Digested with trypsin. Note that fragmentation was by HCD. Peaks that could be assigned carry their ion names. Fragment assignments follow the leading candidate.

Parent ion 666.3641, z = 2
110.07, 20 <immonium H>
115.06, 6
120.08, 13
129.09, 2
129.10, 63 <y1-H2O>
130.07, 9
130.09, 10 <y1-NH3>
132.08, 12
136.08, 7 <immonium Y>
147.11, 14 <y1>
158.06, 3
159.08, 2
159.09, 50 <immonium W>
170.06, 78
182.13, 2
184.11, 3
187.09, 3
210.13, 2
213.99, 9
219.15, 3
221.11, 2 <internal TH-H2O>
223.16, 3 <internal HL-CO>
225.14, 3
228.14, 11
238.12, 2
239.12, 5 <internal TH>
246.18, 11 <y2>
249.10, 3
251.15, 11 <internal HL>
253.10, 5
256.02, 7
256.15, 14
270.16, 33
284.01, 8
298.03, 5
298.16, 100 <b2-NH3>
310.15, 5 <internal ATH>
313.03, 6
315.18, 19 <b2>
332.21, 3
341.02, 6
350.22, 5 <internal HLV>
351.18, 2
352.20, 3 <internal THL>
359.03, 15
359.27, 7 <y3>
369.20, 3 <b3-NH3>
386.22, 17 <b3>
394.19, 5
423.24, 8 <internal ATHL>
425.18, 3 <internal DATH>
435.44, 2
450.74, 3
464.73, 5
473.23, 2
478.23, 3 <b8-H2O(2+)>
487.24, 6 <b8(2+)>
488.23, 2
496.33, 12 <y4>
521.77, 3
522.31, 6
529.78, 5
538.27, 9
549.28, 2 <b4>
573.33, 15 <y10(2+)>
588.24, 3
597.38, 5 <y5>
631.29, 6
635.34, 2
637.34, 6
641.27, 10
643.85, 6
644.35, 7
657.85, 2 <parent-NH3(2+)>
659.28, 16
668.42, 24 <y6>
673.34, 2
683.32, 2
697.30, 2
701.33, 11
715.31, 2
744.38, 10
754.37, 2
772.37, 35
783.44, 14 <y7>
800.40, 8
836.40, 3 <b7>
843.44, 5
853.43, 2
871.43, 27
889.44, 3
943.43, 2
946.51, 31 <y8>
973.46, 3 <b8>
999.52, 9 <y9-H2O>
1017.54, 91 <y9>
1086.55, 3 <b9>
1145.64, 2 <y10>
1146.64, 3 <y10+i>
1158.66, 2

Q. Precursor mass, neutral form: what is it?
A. Multiplying (m/z − 1.00728) by 2 gives a neutral mass of 1330.714 Da.

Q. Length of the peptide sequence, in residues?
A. Residue count: 11.

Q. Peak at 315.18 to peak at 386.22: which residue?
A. A difference of 71.04 is observed; it matches alanine (A), residue mass 71.04.

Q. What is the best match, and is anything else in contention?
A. WKAYDATHLVK
Confidence in the match: 0.99

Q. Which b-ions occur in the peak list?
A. b2, b3, b4, b7, b8 and b9.

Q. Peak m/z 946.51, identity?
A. For m/z 946.51, the assignment is y8: the last 8 residues (YDATHLVK), charge 1+.